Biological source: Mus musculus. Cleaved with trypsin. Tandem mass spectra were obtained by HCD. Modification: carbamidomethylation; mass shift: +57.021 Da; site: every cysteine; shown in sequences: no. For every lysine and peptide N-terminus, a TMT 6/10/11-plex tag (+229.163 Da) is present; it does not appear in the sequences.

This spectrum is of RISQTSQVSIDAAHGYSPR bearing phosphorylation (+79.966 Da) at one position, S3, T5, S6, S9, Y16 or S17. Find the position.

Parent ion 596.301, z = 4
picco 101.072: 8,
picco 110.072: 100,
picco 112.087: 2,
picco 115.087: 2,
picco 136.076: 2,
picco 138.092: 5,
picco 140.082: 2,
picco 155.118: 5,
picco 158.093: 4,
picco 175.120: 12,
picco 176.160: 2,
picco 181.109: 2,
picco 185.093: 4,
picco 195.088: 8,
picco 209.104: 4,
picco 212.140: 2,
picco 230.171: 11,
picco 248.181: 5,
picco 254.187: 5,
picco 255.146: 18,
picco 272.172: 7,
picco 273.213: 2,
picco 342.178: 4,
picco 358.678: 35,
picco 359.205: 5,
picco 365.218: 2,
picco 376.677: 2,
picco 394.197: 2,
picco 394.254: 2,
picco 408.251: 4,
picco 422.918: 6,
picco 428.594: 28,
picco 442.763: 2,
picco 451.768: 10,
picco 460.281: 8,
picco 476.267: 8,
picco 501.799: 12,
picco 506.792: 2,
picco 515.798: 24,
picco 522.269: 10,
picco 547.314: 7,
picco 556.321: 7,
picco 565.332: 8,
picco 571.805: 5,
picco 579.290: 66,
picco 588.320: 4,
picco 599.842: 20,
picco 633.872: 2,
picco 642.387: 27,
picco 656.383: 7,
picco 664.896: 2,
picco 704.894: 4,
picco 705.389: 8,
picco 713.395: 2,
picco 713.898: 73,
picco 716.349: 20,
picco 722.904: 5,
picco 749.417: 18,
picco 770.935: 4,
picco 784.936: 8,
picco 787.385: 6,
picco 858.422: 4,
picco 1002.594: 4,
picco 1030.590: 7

Position of the modification: S9. Written out: RISQTSQVS(ph)IDAAHGYSPR. ion(s): b6^2+ at 451.768, b7^2+ at 515.798 and b8^2+ at 565.332 | fits: S9 | does not fit: S6. With the modification on S9 there is a fit to b6^2+ at 451.768, b7^2+ at 515.798 and b8^2+ at 565.332; with it on T5 there is not. With the modification on S9 there is a fit to b6^2+ at 451.768, b7^2+ at 515.798 and b8^2+ at 565.332; with it on S3 there is not.

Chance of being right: 98%
Ion assignments: 101.072 (imm Q) | 110.072 (imm H) | 112.087 (imm R-17) | 136.076 (imm Y) | 158.093 (y1-17) | 175.120 (y1) | 181.109 (int. AH-28) | 185.093 (int. SP) | 195.088 (int. HG) | 209.104 (int. AH) | 230.171 (cleaved tag) | 255.146 (y2-17) | 272.172 (y2) | 342.178 (y3-17) | 358.678 (y6^2+) | 359.205 (y3) | 394.197 (y7^2+) | 408.251 (b5^2+) | 442.763 (b6-18^2+) | 451.768 (b6^2+) | 506.792 (b7-18^2+) | 515.798 (b7^2+) | 522.269 (y4) | 556.321 (b8-18^2+) | 565.332 (b8^2+) | 571.805 (prec-98^4+) | 579.290 (y5) | 599.842 (b9-98^2+) | 656.383 (b10-98^2+) | 713.898 (b11-98^2+) | 716.349 (y6) | 749.417 (b12-98^2+) | 784.936 (b13-98^2+) | 787.385 (y7) | 858.422 (y8) | 1002.594 (a7) | 1030.590 (b7)